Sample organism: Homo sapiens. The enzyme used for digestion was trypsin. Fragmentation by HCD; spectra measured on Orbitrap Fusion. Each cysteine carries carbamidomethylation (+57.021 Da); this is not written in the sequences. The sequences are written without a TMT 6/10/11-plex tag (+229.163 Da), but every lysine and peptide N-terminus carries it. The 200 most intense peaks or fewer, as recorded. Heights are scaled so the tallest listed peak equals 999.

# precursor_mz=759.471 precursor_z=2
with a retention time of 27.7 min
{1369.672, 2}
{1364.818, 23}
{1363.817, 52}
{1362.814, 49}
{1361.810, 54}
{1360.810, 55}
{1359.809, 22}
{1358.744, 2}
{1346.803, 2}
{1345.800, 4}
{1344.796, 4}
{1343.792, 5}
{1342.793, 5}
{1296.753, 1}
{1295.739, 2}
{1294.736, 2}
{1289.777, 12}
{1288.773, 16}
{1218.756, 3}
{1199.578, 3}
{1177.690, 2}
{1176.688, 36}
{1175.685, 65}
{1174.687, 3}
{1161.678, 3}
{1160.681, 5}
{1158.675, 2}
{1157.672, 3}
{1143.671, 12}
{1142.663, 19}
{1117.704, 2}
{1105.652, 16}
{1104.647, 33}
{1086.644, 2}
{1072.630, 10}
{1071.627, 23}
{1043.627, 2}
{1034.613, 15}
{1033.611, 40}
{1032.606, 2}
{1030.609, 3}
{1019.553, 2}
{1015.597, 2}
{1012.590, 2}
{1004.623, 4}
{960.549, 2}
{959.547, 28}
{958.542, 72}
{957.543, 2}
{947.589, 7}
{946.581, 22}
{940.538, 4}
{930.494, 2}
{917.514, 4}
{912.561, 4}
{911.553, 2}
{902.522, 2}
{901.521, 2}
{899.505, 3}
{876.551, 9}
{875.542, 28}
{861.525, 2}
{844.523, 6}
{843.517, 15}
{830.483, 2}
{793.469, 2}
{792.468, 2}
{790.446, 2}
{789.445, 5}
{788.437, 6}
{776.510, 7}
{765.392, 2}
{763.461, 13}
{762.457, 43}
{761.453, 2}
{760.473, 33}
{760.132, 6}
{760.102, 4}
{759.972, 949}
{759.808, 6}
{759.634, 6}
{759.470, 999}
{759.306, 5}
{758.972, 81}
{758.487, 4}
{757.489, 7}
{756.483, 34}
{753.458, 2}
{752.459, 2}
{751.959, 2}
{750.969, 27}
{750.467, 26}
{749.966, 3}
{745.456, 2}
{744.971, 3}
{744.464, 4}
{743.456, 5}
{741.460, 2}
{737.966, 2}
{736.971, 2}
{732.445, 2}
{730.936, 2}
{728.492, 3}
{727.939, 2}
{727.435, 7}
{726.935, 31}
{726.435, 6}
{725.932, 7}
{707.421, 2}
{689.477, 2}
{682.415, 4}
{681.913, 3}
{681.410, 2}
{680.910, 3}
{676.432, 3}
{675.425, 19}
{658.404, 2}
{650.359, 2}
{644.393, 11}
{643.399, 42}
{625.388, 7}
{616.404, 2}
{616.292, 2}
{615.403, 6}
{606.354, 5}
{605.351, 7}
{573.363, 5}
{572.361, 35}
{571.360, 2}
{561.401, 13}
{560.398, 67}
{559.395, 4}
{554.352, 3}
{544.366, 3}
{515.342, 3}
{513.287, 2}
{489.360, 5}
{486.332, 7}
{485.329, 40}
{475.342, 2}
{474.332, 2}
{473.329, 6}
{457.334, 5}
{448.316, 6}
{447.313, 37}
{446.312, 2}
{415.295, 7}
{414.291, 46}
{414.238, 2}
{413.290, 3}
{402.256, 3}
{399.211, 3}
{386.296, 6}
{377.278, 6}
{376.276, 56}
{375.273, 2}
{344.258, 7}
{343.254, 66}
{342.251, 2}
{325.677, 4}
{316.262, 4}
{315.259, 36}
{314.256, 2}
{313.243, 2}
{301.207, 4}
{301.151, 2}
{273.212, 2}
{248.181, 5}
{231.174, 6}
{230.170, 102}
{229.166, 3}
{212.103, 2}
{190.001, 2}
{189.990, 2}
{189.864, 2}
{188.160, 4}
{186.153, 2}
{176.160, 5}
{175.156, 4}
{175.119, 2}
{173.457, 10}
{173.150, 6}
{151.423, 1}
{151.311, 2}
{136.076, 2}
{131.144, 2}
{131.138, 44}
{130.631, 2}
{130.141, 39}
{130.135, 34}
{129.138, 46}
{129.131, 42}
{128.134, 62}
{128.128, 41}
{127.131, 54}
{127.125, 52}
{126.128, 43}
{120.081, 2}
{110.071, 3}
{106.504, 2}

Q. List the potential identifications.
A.
* IAASALSDIAK | confident

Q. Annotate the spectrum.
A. 376.276: y1, 447.313: y2, 560.398: y3, 675.425: y4, 762.457: y5, 875.542: y6, 946.581: y7, 1033.611: y8, 1104.647: y9, 1175.685: y10, 343.254: b1, 414.291: b2, 485.329: b3, 572.361: b4, 643.399: b5, 756.483: b6, 843.517: b7, 958.542: b8, 1071.627: b9, 1142.663: b10, 658.404: y4-NH3, 1015.597: y8-H2O, 1086.644: y9-H2O, 1157.672: y10-H2O, 554.352: b4-H2O, 625.388: b5-H2O, 940.538: b8-H2O, 315.259: a1, 386.296: a2, 457.334: a3, 544.366: a4, 615.403: a5, 728.492: a6, 1043.627: a9, 750.467: prec-H2O 2+, 759.470: prec 2+, 301.151: internal-AASA, 230.170: cleaved tag, 126.128: reporter ion, 127.125: reporter ion, 127.131: reporter ion, 128.128: reporter ion, 128.134: reporter ion, 129.131: reporter ion, 129.138: reporter ion, 130.135: reporter ion, 130.141: reporter ion, 131.138: reporter ion, 131.144: reporter ion, 231.174: cleaved tag 13C, 316.262: a1 13C, 344.258: b1 13C, 377.278: y1 13C, 415.295: b2 13C, 448.316: y2 13C, 486.332: b3 13C, 561.401: y3 13C, 573.363: b4 13C, 616.404: a5 13C, 676.432: y4 13C, 750.969: prec-H2O 2+ 13C, 757.489: b6 13C, 758.487: b6 13C2, 759.972: prec 2+ 13C, 760.473: prec 2+ 13C2, 763.461: y5 13C, 844.523: b7 13C, 876.551: y6 13C, 947.589: y7 13C, 959.547: b8 13C, 960.549: b8 13C2, 1034.613: y8 13C, 1072.630: b9 13C, 1105.652: y9 13C, 1143.671: b10 13C, 1158.675: y10-H2O 13C, 1176.688: y10 13C, 1177.690: y10 13C2